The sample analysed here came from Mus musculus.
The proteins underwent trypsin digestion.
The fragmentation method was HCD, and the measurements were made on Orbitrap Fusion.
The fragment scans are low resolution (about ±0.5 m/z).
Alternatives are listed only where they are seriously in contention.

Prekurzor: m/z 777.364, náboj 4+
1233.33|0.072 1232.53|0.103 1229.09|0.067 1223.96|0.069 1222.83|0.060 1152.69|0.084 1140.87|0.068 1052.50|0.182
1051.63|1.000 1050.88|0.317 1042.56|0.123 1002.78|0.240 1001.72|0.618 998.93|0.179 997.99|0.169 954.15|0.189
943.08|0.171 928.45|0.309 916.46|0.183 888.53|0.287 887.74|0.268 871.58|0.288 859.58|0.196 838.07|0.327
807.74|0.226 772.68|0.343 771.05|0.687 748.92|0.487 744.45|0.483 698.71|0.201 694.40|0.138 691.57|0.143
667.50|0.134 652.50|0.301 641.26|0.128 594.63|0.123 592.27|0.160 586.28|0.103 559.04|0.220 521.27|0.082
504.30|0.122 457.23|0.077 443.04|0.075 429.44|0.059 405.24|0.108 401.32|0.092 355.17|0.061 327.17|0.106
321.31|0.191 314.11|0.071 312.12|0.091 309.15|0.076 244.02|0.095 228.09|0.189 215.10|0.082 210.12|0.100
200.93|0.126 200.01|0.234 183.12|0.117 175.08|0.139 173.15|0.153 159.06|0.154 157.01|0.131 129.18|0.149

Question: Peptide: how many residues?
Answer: Residues: 28.

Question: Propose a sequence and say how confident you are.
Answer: CPTDELSLSNCAVVNEKDFQSGQHVMVR - very strong

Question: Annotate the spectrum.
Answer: 1001.72 -> y27+++ | 838.07 -> y14++ | 652.50 -> y11++ | 887.74 -> y15++ | 559.04 -> y14+++ | 859.58 -> b8+ | 592.27 -> y15+++ | 173.15 -> a2+ | 175.08 -> y1+ | 641.26 -> y5+ or b6-H2O+ | 1042.56 -> b10-H2O+ | 504.30 -> y4+ | 183.12 -> b2-H2O+ | 405.24 -> y3+ | 521.27 -> y9++ | 457.23 -> y8++ | 1140.87 -> b21++

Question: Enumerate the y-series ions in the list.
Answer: y1, y3, y4, y8, y9, y11, y14, y15 and y27.

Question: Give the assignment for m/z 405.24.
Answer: m/z 405.24 corresponds to y3+, i.e. the last 3 residues (MVR), charge 1+.